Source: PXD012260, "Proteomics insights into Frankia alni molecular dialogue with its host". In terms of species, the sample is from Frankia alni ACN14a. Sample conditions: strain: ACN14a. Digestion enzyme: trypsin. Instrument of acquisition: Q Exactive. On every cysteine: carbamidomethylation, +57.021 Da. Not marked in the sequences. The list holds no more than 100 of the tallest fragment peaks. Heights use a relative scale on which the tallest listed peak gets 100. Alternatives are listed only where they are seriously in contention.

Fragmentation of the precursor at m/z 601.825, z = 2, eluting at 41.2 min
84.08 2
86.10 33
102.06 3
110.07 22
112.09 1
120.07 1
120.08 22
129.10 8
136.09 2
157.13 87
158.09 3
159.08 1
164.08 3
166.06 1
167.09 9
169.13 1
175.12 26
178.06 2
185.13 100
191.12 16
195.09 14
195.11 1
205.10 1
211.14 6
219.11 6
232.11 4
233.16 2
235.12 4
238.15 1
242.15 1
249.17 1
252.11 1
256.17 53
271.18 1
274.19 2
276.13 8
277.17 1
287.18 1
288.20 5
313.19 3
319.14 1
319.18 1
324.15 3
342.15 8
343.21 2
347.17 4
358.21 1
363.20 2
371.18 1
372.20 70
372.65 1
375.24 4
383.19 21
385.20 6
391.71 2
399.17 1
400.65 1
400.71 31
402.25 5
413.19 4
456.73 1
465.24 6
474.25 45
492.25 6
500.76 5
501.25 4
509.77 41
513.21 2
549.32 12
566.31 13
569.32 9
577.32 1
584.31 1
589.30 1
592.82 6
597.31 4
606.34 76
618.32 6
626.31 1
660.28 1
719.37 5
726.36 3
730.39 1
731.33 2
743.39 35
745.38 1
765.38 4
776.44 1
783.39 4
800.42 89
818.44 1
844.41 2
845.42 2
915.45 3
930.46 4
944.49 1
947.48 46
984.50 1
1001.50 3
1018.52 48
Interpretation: ALAFGHGFNIR (prob. 99%)
Monoisotopic mass: 1201.6356 Da | Matched intensity: 86% | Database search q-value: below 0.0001 | Taxon: Frankia alni | Measured neutral mass: 1201.635 Da
Annotation:
m/z 175.12: y(1) +R
m/z 288.20: y(2) +I
m/z 402.25: y(3) +N
m/z 549.32: y(4) +F
m/z 606.34: y(5) +G
m/z 743.39: y(6) +H
m/z 372.20: y(6)^2
m/z 800.42: y(7) +G
m/z 400.71: y(7)^2
m/z 947.48: y(8) +F
m/z 474.25: y(8)^2
m/z 1018.52: y(9) +A
m/z 509.77: y(9)^2
m/z 566.31: y(10)^2 +L
m/z 185.13: b(2) +AL
m/z 256.17: b(3) +A
m/z 597.31: b(6) +FGH
m/z 915.45: b(9) +GFN
m/z 158.09: y(1)-NH3
m/z 271.18: y(2)-NH3
m/z 726.36: y(6)-NH3
m/z 930.46: y(8)-NH3
m/z 1001.50: y(9)-NH3
m/z 501.25: y(9)-NH3^2
m/z 238.15: b(3)-H2O
m/z 157.13: a(2)
m/z 592.82: p-H2O^2
m/z 167.09: internal-GH-CO
m/z 191.12: internal-AF-CO
m/z 195.09: internal-GH
m/z 205.10: internal-FG
m/z 219.11: internal-AF
m/z 252.11: internal-GHG
m/z 276.13: internal-AFG
m/z 319.14: internal-GFN
m/z 342.15: internal-FGH
m/z 399.17: internal-FGHG
m/z 413.19: internal-AFGH
m/z 86.10: imm(L/I)
m/z 110.07: imm(H)
m/z 112.09: imm(R-NH3)
m/z 120.08: imm(F)